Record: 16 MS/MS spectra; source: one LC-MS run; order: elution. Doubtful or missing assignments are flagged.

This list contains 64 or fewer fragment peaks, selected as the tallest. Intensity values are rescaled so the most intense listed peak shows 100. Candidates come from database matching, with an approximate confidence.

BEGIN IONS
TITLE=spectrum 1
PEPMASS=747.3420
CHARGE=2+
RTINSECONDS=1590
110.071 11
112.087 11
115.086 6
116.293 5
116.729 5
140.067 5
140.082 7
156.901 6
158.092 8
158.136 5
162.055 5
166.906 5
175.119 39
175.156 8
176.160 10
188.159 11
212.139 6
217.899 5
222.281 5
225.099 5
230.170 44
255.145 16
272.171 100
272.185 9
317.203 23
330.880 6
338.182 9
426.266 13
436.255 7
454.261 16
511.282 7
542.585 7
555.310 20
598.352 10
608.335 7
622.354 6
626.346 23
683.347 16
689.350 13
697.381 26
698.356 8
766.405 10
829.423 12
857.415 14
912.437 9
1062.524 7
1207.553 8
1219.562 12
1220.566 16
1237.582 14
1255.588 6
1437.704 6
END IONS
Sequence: (+229.16)-SHTAAC(+57.02)PST(+79.97)PR, probability 85%; else (+229.16)-SHTAAC(+57.02)PS(+79.97)TPR, probability 15%
Same sequence; the site is what is uncertain.
Molecular formula: C55[13C]4H98N18[15N]O22PS
Explained intensity: 61%
Cleavages seen: 8 of 10
Source protein: E3 ubiquitin-protein ligase RNF19B (RNF19B, Q6ZMZ0)
Measured neutral mass: 1492.669 Da
Ion assignments under the best match: 110.071 = immonium H | 112.087 = immonium R-NH3 | 158.092 = y1-NH3 | 175.119 = y1 | 230.170 = whole tag | 255.145 = y2-NH3 | 272.171 = y2 | 317.203 = b1 | 426.266 = a2 | 436.255 = b2-H2O | 454.261 = b2 | 555.310 = b3 | 598.352 = a4 | 608.335 = b4-H2O | 626.346 = b4 | 697.381 = b5 | 698.356 = p-H3PO4++ | 829.423 = a6 | 857.415 = b6

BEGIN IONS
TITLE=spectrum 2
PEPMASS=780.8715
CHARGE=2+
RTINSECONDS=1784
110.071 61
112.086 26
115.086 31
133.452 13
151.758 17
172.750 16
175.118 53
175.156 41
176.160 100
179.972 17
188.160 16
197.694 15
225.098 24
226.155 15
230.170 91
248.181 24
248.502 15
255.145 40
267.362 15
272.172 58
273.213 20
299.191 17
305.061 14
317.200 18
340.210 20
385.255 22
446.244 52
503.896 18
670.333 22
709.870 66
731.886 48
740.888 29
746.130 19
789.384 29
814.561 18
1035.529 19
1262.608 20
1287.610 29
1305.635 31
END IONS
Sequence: (+229.16)-SEHSHS(+79.97)TTLPR, probability 35%; else (+229.16)-SEHSHSTT(+79.97)LPR, probability 30%; else (+229.16)-SEHSHST(+79.97)TLPR, probability 30%
Same sequence; the site is what is uncertain.
Source protein: Integrin beta-4 (ITGB4, P16144)
Measured neutral mass: 1559.728 Da
Ion assignments under the best match: 110.071 = immonium H | 112.086 = immonium R-NH3 | 175.118 = y1 | 230.170 = whole tag | 255.145 = y2-NH3 | 272.172 = y2 | 317.200 = b1 | 385.255 = y3 | 446.244 = b2 | 670.333 = b4 | 731.886 = p-H3PO4++ | 789.384 = b5-H2O

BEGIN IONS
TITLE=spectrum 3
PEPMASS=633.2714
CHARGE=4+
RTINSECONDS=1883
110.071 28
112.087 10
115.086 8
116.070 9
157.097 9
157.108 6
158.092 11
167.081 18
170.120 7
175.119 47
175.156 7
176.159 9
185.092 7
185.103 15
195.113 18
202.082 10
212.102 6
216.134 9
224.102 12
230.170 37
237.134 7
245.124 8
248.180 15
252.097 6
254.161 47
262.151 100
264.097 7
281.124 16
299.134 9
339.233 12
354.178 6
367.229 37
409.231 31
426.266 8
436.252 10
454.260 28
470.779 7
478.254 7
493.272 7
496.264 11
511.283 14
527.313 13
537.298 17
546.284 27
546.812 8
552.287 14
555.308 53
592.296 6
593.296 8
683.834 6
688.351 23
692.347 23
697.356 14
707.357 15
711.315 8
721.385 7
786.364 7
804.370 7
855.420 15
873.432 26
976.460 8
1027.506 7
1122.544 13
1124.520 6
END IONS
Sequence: (+229.16)-HSTPSNS(+79.97)SNPSGPPS(+79.97)PNSPHR, probability 25%; else (+229.16)-HSTPSNSSNPS(+79.97)GPPS(+79.97)PNSPHR, probability 25%; else (+229.16)-HSTPS(+79.97)NSSNPSGPPS(+79.97)PNSPHR, probability 20%; else (+229.16)-HSTPSNSS(+79.97)NPSGPPS(+79.97)PNSPHR, probability 15%
Same sequence; the site is what is uncertain.
Measured neutral mass: 2529.056 Da
Ion assignments under the best match: 110.071 = immonium H | 112.087 = immonium R-NH3 | 157.108 = y1-H2O | 158.092 = y1-NH3 | 175.119 = y1 | 230.170 = whole tag | 281.124 = internal-PSN-H2O | 299.134 = internal-PSN | 339.233 = a1 | 367.229 = b1 | 409.231 = y3 | 426.266 = a2 | 436.252 = b2-H2O | 454.260 = b2 | 478.254 = y4-H2O | 496.264 = y4 | 527.313 = a3 | 537.298 = b3-H2O | 555.308 = b3 | 592.296 = y5-H2O | 707.357 = y6 | 721.385 = b5-H2O | 873.432 = y8-H3PO4 | 1027.506 = y10-H3PO4

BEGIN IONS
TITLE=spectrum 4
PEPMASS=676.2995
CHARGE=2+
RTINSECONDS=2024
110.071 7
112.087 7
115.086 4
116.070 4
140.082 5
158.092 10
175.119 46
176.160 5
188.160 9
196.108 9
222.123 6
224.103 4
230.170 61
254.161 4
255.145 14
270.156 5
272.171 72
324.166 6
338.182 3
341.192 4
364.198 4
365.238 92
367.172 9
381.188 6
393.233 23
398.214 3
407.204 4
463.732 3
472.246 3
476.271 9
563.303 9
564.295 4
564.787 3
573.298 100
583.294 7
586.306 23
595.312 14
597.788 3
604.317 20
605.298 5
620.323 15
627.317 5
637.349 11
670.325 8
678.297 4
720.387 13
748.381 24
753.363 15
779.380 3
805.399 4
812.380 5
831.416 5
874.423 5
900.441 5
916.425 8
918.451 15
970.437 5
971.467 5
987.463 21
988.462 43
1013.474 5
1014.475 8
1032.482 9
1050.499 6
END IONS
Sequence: (+229.16)-YM(+15.99)SGQTS(+79.97)PR, probability 98%
Molecular formula: C50[13C]4H88N14[15N]O21PS
Explained intensity: 46%
Cleavages seen: 4 of 8
Source protein: Rab5 GDP/GTP exchange factor (RABGEF1, Q9UJ41)
Measured neutral mass: 1350.584 Da
Ion assignments: 112.087 = immonium R-NH3 | 158.092 = y1-NH3 | 175.119 = y1 | 230.170 = whole tag | 254.161 = y2-H2O | 255.145 = y2-NH3 | 272.171 = y2 | 341.192 = y3-H3PO4 | 365.238 = a1 | 393.233 = b1 | 476.271 = b2-CH4SO | 563.303 = b3-CH4SO | 620.323 = b4-CH4SO | 627.317 = p-H3PO4++ | 748.381 = b5-CH4SO | 812.380 = b5

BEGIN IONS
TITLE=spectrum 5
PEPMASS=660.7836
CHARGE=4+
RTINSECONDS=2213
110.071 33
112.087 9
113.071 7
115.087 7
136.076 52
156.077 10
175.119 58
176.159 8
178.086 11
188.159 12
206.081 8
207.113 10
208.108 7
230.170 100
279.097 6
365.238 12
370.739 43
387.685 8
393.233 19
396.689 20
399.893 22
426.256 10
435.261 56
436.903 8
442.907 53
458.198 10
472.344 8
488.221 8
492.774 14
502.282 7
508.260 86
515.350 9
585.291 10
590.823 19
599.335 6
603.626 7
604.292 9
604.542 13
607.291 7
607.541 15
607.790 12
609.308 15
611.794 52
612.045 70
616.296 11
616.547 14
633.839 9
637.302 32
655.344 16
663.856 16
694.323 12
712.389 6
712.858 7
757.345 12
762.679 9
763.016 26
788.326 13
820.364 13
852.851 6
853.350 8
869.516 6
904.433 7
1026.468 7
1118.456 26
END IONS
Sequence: (+229.16)-YDEGS(+79.97)GGS(+79.97)GDEGRDEAHK(+229.16)R, probability 99%
Molecular formula: C95[13C]8H162N30[15N]2O45P2
Explained intensity: 60%
Cleavages seen: 10 of 18
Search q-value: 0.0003
Source protein: ATP-dependent DNA helicase Q5 (RECQL5, O94762)
Measured neutral mass: 2639.105 Da
Ion assignments: 110.071 = immonium H | 112.087 = immonium R-NH3 | 136.076 = immonium Y | 175.119 = y1 | 230.170 = whole tag | 365.238 = a1 | 370.739 = y4++ | 393.233 = b1 | 399.893 = y8+++ | 426.256 = y5-H2O++ | 435.261 = y5++ | 442.907 = y9+++ | 458.198 = internal-DEGR | 492.774 = y6++ | 508.260 = b2 | 515.350 = y2-NH3 | 590.823 = y8-NH3++ | 599.335 = y8++ | 609.308 = a3 | 637.302 = b3 | 655.344 = y9-NH3++ | 663.856 = y9++ | 694.323 = b4 | 712.858 = y10-NH3++ | 820.364 = b6-H3PO4 | 869.516 = y5

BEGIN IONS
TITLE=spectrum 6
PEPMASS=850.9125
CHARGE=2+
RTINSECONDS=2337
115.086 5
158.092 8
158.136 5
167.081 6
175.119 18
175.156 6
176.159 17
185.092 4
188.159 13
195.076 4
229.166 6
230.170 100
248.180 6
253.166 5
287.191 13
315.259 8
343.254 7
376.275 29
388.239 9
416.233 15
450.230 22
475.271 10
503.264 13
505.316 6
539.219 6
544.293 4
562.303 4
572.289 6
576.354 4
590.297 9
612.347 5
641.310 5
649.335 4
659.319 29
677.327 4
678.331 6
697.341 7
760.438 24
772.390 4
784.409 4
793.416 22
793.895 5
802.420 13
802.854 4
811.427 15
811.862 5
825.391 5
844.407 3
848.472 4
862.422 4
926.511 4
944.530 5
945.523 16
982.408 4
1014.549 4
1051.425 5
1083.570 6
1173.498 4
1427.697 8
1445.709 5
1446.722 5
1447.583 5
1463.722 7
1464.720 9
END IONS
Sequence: (+229.16)-GESSSPS(+79.97)PSAEK(+229.16), probability 50%; else (+229.16)-GESSS(+79.97)PSPSAEK(+229.16), probability 50%
Same sequence; the site is what is uncertain.
Source protein: Protein ITPRID2 (ITPRID2, P28290)
Measured neutral mass: 1699.810 Da
Ion assignments under the best match: 230.170 = whole tag | 287.191 = b1 | 376.275 = y1 | 388.239 = a2 | 416.233 = b2 | 475.271 = a3 | 503.264 = b3 | 505.316 = y2 | 562.303 = a4 | 572.289 = b4-H2O | 576.354 = y3 | 590.297 = b4 | 649.335 = a5 | 659.319 = b5-H2O | 677.327 = b5 | 760.438 = y5 | 926.511 = y7-H3PO4

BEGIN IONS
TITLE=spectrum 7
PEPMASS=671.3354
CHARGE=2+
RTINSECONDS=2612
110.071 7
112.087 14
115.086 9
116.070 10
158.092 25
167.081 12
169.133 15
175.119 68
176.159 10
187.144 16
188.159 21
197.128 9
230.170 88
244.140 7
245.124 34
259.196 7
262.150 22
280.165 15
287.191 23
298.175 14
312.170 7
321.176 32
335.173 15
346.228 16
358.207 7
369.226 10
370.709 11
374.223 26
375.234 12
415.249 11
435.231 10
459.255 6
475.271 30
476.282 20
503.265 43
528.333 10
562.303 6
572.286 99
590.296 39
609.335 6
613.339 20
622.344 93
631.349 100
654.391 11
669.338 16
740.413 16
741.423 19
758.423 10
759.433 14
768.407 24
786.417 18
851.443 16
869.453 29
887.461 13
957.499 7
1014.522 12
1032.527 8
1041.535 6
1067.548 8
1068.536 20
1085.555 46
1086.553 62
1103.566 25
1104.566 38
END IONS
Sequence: (+229.16)-GSES(+79.97)PVTISR, probability 90%; else (+229.16)-GSESPVT(+79.97)ISR, probability 5%
Same sequence; the site is what is uncertain.
Molecular formula: C50[13C]4H94N14[15N]O22P
Explained intensity: 54%
Cleavages seen: 7 of 9
Source protein: Isoform alpha of Phosphatidylinositol 3,4,5-trisphosphate 3-phosphatase and dual-specificity protein phosphatase PTEN (PTEN, P60484-2)
Measured neutral mass: 1340.656 Da
Ion assignments under the best match: 112.087 = immonium R-NH3 | 158.092 = y1-NH3 | 169.133 = internal-PV-CO | 175.119 = y1 | 197.128 = internal-PV | 230.170 = whole tag | 244.140 = y2-H2O | 245.124 = y2-NH3 | 259.196 = a1 | 262.150 = y2 | 280.165 = internal-PVT-H2O | 287.191 = b1 | 298.175 = internal-PVT | 346.228 = a2 | 358.207 = y3-NH3 | 374.223 = b2 | 375.234 = y3 | 459.255 = y4-NH3 | 475.271 = a3 | 476.282 = y4 | 503.265 = b3 | 572.286 = b4-H3PO4 | 622.344 = p-H3PO4++ | 654.391 = y6-H2O | 669.338 = b5-H3PO4 | 741.423 = y7-H3PO4 | 768.407 = b6-H3PO4 | 869.453 = b7-H3PO4 | 957.499 = y9-H3PO4

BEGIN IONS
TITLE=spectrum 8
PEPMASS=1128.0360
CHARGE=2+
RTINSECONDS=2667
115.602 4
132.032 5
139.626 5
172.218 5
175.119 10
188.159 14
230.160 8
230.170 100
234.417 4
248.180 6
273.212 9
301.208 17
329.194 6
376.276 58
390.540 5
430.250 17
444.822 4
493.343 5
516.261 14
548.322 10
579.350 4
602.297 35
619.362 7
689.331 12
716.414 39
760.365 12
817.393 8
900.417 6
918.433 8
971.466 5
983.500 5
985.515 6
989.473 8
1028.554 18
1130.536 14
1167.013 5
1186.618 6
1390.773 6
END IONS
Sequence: (+229.16)-AEGDSAGTAGT(+79.97)PGGTPAGDK(+229.16), probability 95%
Molecular formula: C84[13C]8H150N23[15N]2O38P
Explained intensity: 72%
Cleavages seen: 13 of 19
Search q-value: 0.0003
Source protein: SWI/SNF-related matrix-associated actin-dependent regulator of chromatin subfamily D member 2 (SMARCD2, Q92925)
Measured neutral mass: 2254.057 Da
Ion assignments: 230.170 = whole tag | 273.212 = a1 | 301.208 = b1 | 376.276 = y1 | 430.250 = b2 | 548.322 = y3 | 602.297 = b4 | 619.362 = y4 | 689.331 = b5 | 716.414 = y5 | 760.365 = b6 | 817.393 = b7 | 900.417 = b8-H2O | 918.433 = b8 | 971.466 = b9-H2O | 989.473 = b9 | 1028.554 = y9

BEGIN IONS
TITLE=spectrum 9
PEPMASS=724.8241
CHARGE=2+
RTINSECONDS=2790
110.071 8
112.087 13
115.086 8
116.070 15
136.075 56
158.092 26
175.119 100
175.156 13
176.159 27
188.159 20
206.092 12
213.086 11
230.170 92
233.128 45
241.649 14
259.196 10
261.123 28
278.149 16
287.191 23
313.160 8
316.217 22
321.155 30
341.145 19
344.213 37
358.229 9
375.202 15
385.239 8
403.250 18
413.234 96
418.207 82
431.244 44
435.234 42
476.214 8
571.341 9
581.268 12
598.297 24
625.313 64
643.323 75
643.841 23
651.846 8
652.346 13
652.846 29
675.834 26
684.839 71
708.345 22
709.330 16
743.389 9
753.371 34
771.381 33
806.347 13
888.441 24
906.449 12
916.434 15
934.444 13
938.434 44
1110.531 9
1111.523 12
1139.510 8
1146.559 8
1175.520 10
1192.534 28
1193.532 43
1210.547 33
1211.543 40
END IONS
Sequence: (+229.16)-GGS(+79.97)PDQYPYR, probability 99%
Molecular formula: C58[13C]4H91N15[15N]O22P
Explained intensity: 55%
Cleavages seen: 6 of 9
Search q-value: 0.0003
Source protein: Partitioning defective 3 homolog B (PARD3B, Q8TEW8)
Measured neutral mass: 1447.634 Da
Ion assignments: 112.087 = immonium R-NH3 | 136.075 = immonium Y | 158.092 = y1-NH3 | 175.119 = y1 | 213.086 = internal-PD | 230.170 = whole tag | 233.128 = internal-YP-CO | 259.196 = a1 | 261.123 = internal-YP | 287.191 = b1 | 316.217 = a2 | 321.155 = y2-NH3 | 341.145 = internal-PDQ | 344.213 = b2 | 413.234 = b3-H3PO4 | 418.207 = y3-NH3 | 435.234 = y3 | 581.268 = y4-NH3 | 598.297 = y4 | 625.313 = b5-H3PO4 | 675.834 = p-H3PO4++ | 709.330 = y5-NH3 | 753.371 = b6-H3PO4 | 916.434 = b7-H3PO4 | 938.434 = y7

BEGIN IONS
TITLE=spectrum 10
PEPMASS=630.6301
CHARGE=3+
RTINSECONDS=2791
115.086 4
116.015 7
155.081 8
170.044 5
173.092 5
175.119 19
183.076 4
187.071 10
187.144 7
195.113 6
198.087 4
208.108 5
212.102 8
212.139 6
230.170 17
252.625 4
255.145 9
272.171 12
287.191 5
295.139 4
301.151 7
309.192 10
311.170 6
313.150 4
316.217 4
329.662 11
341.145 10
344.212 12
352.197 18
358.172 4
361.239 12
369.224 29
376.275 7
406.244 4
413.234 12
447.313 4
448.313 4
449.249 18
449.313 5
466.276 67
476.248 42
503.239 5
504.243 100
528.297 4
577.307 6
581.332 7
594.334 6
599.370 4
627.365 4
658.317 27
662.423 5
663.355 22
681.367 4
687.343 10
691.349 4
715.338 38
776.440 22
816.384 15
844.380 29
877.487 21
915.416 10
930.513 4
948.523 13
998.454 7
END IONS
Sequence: (+229.16)-GGC(+57.02)PGGEATLS(+79.97)QPPPR, probability 95%
Molecular formula: C73[13C]4H126N22[15N]O28PS
Explained intensity: 78%
Cleavages seen: 12 of 15
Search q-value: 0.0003
Source protein: Transcription factor BTF3 (BTF3, P20290)
Measured neutral mass: 1888.868 Da
Ion assignments: 155.081 = internal-PG | 173.092 = internal-AT | 175.119 = y1 | 187.071 = internal-GE | 195.113 = internal-PP | 212.102 = internal-PGG | 230.170 = whole tag | 255.145 = y2-NH3 | 272.171 = y2 | 287.191 = b1 | 316.217 = a2 | 341.145 = internal-PGGE | 344.212 = b2 | 352.197 = y3-NH3 | 369.224 = y3 | 449.249 = y4-NH3 | 466.276 = y4 | 476.248 = a3 | 504.243 = b3 | 577.307 = y5-NH3 | 594.334 = y5 | 658.317 = b5 | 663.355 = y6-H3PO4 | 687.343 = a6 | 715.338 = b6 | 776.440 = y7-H3PO4 | 816.384 = a7 | 844.380 = b7 | 877.487 = y8-H3PO4 | 915.416 = b8 | 948.523 = y9-H3PO4 | 998.454 = b9-H2O

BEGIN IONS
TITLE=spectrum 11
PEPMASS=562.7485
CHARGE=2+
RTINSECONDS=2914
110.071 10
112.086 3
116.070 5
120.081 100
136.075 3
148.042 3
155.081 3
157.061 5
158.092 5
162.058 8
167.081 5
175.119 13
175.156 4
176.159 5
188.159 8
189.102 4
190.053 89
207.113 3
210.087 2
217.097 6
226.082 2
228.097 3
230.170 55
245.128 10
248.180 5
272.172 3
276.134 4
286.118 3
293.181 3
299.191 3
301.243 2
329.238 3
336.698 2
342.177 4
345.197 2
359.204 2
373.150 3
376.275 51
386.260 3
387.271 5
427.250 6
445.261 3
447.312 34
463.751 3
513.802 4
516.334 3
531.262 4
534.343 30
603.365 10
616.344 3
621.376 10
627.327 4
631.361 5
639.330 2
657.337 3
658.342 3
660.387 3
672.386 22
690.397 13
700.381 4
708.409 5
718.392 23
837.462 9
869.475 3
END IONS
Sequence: (+42.01)-M(+15.99)FS(+79.97)SSAK(+229.16), probability 95%; else (+42.01)-M(+15.99)FSS(+79.97)SAK(+229.16), probability 5%
Same sequence; the site is what is uncertain.
Molecular formula: C42[13C]4H75N9[15N]O18PS
Explained intensity: 62%
Cleavages seen: 5 of 6
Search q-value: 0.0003
Source protein: Small ribosomal subunit protein eS7 (RPS7, P62081)
Measured neutral mass: 1123.482 Da
Ion assignments under the best match: 120.081 = immonium F | 162.058 = a1 | 190.053 = b1 | 230.170 = whole tag | 376.275 = y1 | 447.312 = y2 | 516.334 = y3-H2O | 534.343 = y3 | 603.365 = y4-H2O | 621.376 = y4 | 690.397 = y5-H3PO4 | 837.462 = y6-H3PO4

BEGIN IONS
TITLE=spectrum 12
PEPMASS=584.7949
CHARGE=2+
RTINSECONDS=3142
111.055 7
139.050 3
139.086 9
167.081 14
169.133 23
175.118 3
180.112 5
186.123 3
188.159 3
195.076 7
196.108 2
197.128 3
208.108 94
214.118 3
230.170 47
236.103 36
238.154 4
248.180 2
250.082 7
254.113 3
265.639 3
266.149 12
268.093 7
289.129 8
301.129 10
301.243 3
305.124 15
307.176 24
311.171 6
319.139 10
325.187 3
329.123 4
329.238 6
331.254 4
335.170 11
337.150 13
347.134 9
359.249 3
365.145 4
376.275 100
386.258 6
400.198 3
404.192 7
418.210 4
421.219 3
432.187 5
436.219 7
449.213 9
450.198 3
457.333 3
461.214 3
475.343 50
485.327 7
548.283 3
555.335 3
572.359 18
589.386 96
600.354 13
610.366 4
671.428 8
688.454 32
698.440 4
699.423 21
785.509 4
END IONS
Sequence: (+42.01)-SSS(+79.97)PVNVK(+229.16), probability 75%; else (+42.01)-SS(+79.97)SPVNVK(+229.16), probability 20%; else (+42.01)-S(+79.97)SSPVNVK(+229.16), probability 5%
Same sequence; the site is what is uncertain.
Source protein: Heterogeneous nuclear ribonucleoprotein U (HNRNPU, Q00839)
Measured neutral mass: 1167.575 Da
Ion assignments under the best match: 230.170 = whole tag | 311.171 = internal-PVN | 359.249 = y1-NH3 | 376.275 = y1 | 457.333 = y2-H2O | 475.343 = y2 | 572.359 = y3-NH3 | 589.386 = y3 | 671.428 = y4-NH3 | 688.454 = y4 | 785.509 = y5

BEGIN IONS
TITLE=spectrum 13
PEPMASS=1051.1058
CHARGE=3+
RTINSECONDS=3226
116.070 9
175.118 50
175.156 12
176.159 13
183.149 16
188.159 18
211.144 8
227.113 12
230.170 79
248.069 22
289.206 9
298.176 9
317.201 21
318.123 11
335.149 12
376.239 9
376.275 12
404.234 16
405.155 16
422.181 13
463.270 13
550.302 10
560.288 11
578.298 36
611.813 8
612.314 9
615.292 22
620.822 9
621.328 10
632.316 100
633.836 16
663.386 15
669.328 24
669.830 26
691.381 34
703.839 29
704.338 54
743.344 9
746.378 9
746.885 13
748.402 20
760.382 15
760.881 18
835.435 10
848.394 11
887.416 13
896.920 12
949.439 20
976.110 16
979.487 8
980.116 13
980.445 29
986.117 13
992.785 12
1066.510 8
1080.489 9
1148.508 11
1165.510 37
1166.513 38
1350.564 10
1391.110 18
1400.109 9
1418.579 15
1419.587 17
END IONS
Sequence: (+229.16)-SSSSLGSGSSRDS(+79.97)ISS(+79.97)DSETSEPLSC(+57.02)R, probability 60%; else (+229.16)-SSSSLGSGSSRDS(+79.97)IS(+79.97)SDSETSEPLSC(+57.02)R, probability 40%
Same sequence; the site is what is uncertain.
Source protein: Lysine-specific demethylase 4A (KDM4A, O75164)
Measured neutral mass: 3150.296 Da
Ion assignments under the best match: 175.118 = y1 | 183.149 = internal-PL-CO | 211.144 = internal-PL | 230.170 = whole tag | 248.069 = internal-SC(+57.02) | 289.206 = a1 | 298.176 = internal-PLS | 317.201 = b1 | 318.123 = y2-NH3 | 335.149 = y2 | 376.239 = a2 | 404.234 = b2 | 405.155 = y3-NH3 | 422.181 = y3 | 463.270 = a3 | 550.302 = a4 | 560.288 = b4-H2O | 578.298 = b4 | 611.813 = b11++ | 612.314 = b11++ iso1 | 615.292 = y5-NH3 | 632.316 = y5 | 663.386 = a5 | 669.328 = b12++ | 669.830 = b12++ iso1 | 691.381 = b5 | 703.839 = b13-H3PO4++ | 743.344 = y6-H2O | 748.402 = b6 | 760.382 = b14-H3PO4++ | 760.881 = b14-H3PO4++ iso1 | 835.435 = b7 | 848.394 = y7 | 949.439 = y8 | 979.487 = b9 | 1066.510 = b10 | 1165.510 = y10 | 1166.513 = y10 iso1

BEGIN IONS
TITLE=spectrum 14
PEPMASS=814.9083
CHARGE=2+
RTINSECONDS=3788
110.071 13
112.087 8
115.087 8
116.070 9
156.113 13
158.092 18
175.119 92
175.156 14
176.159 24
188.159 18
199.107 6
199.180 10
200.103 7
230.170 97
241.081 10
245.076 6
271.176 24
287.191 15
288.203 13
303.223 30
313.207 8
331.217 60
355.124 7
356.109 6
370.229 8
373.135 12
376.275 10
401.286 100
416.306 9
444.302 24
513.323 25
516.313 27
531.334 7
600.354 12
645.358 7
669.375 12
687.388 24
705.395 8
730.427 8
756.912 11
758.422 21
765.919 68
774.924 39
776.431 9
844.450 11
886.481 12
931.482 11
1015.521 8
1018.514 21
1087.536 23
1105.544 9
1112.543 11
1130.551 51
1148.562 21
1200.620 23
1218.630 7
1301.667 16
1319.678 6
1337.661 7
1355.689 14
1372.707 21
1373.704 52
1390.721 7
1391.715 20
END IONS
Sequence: (+229.16)-TLS(+79.97)SSAQEDIIR, probability 75%; else (+229.16)-TLSS(+79.97)SAQEDIIR, probability 20%
Same sequence; the site is what is uncertain.
Source protein: SH2 domain-containing protein 4A (SH2D4A, Q9H788)
Measured neutral mass: 1627.802 Da
Ion assignments under the best match: 112.087 = immonium R-NH3 | 158.092 = y1-NH3 | 175.119 = y1 | 200.103 = internal-AQ | 230.170 = whole tag | 245.076 = internal-ED | 271.176 = y2-NH3 | 288.203 = y2 | 303.223 = a1 | 331.217 = b1 | 355.124 = internal-QED-H2O | 373.135 = internal-QED | 401.286 = y3 | 416.306 = a2 | 444.302 = b2 | 513.323 = b3-H3PO4 | 516.313 = y4 | 600.354 = b4-H3PO4 | 645.358 = y5 | 687.388 = b5-H3PO4 | 758.422 = b6-H3PO4 | 765.919 = p-H3PO4++ | 844.450 = y7 | 886.481 = b7-H3PO4 | 931.482 = y8 | 1015.521 = b8-H3PO4 | 1018.514 = y9 | 1087.536 = y10-H3PO4 | 1130.551 = b9-H3PO4 | 1200.620 = y11-H3PO4

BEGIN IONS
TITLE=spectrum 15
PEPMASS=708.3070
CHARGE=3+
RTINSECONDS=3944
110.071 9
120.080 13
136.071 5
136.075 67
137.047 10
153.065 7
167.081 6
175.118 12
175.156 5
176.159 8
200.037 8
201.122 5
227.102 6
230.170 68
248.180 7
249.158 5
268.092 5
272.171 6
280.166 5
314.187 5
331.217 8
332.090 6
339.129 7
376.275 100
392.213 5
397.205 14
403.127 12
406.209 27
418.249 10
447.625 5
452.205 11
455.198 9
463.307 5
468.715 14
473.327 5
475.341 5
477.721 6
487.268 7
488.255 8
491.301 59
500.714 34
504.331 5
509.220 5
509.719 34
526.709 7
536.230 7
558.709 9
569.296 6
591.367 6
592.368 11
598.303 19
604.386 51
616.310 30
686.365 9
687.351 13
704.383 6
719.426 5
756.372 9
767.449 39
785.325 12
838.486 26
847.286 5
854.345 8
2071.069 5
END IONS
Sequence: (+229.16)-TSS(+79.97)EAS(+79.97)M(+15.99)DAAYLDK(+229.16), probability 98%
Molecular formula: C77[13C]8H139N17[15N]2O37P2S
Explained intensity: 53%
Cleavages seen: 8 of 13
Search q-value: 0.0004
Source protein: ORC ubiquitin ligase 1 (OBI1, Q5W0B1)
Measured neutral mass: 2121.899 Da
Ion assignments: 136.075 = immonium Y | 230.170 = whole tag | 331.217 = b1 | 376.275 = y1 | 418.249 = b2 | 487.268 = b3-H3PO4 | 491.301 = y2 | 604.386 = y3 | 616.310 = b4-H3PO4 | 687.351 = b5-H3PO4 | 767.449 = y4 | 785.325 = b5 | 838.486 = y5 | 854.345 = b6-H3PO4

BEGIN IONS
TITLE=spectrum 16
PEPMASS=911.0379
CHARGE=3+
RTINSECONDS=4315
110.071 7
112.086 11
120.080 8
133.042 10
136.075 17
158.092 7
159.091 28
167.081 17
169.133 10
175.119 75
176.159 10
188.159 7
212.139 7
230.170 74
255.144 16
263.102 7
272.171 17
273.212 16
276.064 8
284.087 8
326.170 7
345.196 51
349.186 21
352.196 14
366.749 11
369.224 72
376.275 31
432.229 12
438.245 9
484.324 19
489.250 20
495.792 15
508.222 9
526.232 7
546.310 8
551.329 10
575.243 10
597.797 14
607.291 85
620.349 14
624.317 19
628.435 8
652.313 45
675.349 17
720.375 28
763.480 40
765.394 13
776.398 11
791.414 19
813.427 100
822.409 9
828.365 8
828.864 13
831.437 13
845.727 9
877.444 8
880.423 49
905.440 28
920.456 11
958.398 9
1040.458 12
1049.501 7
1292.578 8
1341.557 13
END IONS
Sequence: (+229.16)-DSGYIDC(+57.02)WDSERSDS(+79.97)LS(+79.97)PPR, probability 85%; else (+229.16)-DSGYIDC(+57.02)WDSERS(+79.97)DSLS(+79.97)PPR, probability 10%
Same sequence; the site is what is uncertain.
Molecular formula: C105[13C]4H166N29[15N]O46P2S
Explained intensity: 46%
Cleavages seen: 12 of 19
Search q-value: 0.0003
Source protein: LIM and calponin homology domains-containing protein 1 (LIMCH1, Q9UPQ0)
Measured neutral mass: 2730.092 Da
Ion assignments under the best match: 112.086 = immonium R-NH3 | 133.042 = immonium C(cam) | 136.075 = immonium Y | 158.092 = y1-NH3 | 159.091 = immonium W | 175.119 = y1 | 230.170 = whole tag | 255.144 = y2-NH3 | 272.171 = y2 | 345.196 = b1 | 352.196 = y3-NH3 | 369.224 = y3 | 432.229 = b2 | 438.245 = y4-H3PO4 | 489.250 = b3 | 551.329 = y5-H3PO4 | 624.317 = a4 | 652.313 = b4 | 765.394 = b5 | 880.423 = b6 | 958.398 = b14++ | 1040.458 = b7 | 1341.557 = b9

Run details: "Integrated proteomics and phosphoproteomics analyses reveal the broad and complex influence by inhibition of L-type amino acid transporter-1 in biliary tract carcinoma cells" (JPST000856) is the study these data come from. The biological source of the sample is Homo sapiens. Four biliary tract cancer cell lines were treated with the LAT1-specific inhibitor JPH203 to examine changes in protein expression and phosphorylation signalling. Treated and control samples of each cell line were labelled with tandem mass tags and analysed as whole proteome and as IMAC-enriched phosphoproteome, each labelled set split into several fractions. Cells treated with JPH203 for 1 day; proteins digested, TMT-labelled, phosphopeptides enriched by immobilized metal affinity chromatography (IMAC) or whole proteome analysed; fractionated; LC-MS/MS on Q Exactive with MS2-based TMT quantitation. Sample conditions: strain: KKU-100; material: biliary tract cancer cells; extract: IMAC phosphopeptide enrichment. Digestion enzyme: trypsin. MS instrument: Q Exactive.